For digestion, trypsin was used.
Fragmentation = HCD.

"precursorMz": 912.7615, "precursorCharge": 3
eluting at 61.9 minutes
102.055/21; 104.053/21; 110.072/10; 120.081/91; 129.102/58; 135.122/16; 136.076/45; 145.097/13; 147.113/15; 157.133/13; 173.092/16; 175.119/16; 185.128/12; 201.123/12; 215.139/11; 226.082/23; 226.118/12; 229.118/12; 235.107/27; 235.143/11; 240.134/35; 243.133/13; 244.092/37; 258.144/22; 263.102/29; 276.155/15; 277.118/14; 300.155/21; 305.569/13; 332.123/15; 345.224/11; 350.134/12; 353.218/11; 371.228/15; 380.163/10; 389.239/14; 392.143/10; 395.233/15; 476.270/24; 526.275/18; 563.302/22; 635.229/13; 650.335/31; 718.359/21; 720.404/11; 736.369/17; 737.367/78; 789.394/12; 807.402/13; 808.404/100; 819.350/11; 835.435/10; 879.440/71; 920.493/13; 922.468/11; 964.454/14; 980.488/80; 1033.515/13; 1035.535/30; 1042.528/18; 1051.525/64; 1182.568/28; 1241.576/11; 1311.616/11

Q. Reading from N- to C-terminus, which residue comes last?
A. That is lysine (K).

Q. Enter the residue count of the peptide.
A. Number of residues: 25.

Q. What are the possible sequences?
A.
1. EKLCYVALDFENEMATAASSSSLEK, probability 0.99

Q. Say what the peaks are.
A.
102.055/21 [a1]; 104.053/21 [M immonium]; 110.072/10 [?]; 120.081/91 [F immonium]; 129.102/58 [y1-H2O]; 135.122/16 [?]; 136.076/45 [Y immonium]; 145.097/13 [int. AT-CO]; 147.113/15 [y1]; 157.133/13 [int. AL-CO]; 173.092/16 [int. AT]; 175.119/16 [?]; 185.128/12 [int. AL]; 201.123/12 [int. SL]; 215.139/11 [int. LE-CO]; 226.082/23 [int. EN-H2O]; 226.118/12 [?]; 229.118/12 [int. LD]; 235.107/27 [int. DF-CO]; 235.143/11 [?]; 240.134/35 [b2-H2O]; 243.133/13 [int. LE]; 244.092/37 [int. EN]; 258.144/22 [b2]; 263.102/29 [int. DF]; 276.155/15 [y2]; 277.118/14 [int. FE]; 300.155/21 [int. ALD]; 305.569/13 [?]; 332.123/15 [?]; 345.224/11 [?]; 350.134/12 [?]; 353.218/11 [b3-H2O]; 371.228/15 [b3]; 380.163/10 [int. LCY]; 389.239/14 [y3]; 392.143/10 [int. DFE]; 395.233/15 [?]; 476.270/24 [y4]; 526.275/18 [?]; 563.302/22 [y5]; 635.229/13 [?]; 650.335/31 [y6]; 718.359/21 [b6-H2O]; 720.404/11 [?]; 736.369/17 [b6]; 737.367/78 [y7]; 789.394/12 [b7-H2O]; 807.402/13 [b7]; 808.404/100 [y8]; 819.350/11 [?]; 835.435/10 [?]; 879.440/71 [y9]; 920.493/13 [b8]; 922.468/11 [?]; 964.454/14 [?]; 980.488/80 [y10]; 1033.515/13 [y11-H2O]; 1035.535/30 [?]; 1042.528/18 [?]; 1051.525/64 [y11]; 1182.568/28 [?]; 1241.576/11 [?]; 1311.616/11 [b11]

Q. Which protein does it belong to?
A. Actin, alpha skeletal muscle (Acta1, P68134), residues 216 to 240 (other genes whose proteins hold it: 4).

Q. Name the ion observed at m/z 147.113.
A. The identity of the m/z 147.113 peak is y1: the last residue (K), charge 1+.

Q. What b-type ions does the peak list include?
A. b2, b3, b6, b7, b8 and b11.

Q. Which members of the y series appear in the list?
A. y1, y2, y3, y4, y5, y6, y7, y8, y9, y10 and y11.